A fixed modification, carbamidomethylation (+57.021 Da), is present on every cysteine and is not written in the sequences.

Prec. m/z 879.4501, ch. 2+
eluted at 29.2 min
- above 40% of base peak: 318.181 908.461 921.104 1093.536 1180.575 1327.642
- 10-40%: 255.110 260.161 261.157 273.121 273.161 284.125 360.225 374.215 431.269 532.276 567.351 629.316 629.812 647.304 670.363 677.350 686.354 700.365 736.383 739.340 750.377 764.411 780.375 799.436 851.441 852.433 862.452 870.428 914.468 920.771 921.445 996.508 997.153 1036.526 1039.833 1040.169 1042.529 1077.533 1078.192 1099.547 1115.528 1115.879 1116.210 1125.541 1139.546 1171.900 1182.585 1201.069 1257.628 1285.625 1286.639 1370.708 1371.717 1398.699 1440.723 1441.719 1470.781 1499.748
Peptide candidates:
#1 VAFLFSGQGSQYVGAAR: near certain, 99%
Modified residues: none | Backbone bonds with an ion: 11 of 16 | Source protein: Non-ribosomal peptide synthase/polyketide synthase (MXAN_4299, Q1D4E9) | Residues: 1679-1695 | Protein's organism: Myxococcus xanthus
Peak assignments:
| m/z | ion |
|---|---|
| 374.215 | y4+ |
| 764.411 | y7+ |
| 851.441 | y8+ |
| 908.461 | y9+ |
| 1036.526 | y10+ |
| 1093.536 | y11+ |
| 1180.575 | y12+ |
| 1327.642 | y13+ |
| 1440.723 | y14+ |
| 318.181 | b3+ |
| 431.269 | b4+ |
| 1285.625 | b12+ |
| 1441.719 | b14+ |
| 1257.628 | a12+ |
| 255.110 | internal SGQ-H2O |
| 273.121 | internal SGQ |
| 1286.639 | b12+ 13C |

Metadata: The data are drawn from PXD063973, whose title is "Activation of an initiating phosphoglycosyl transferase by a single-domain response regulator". The sample comes from Myxococcus xanthus DK 1622. For digestion, trypsin was used. Instrument: Orbitrap Exploris 480 (fragmentation by HCD).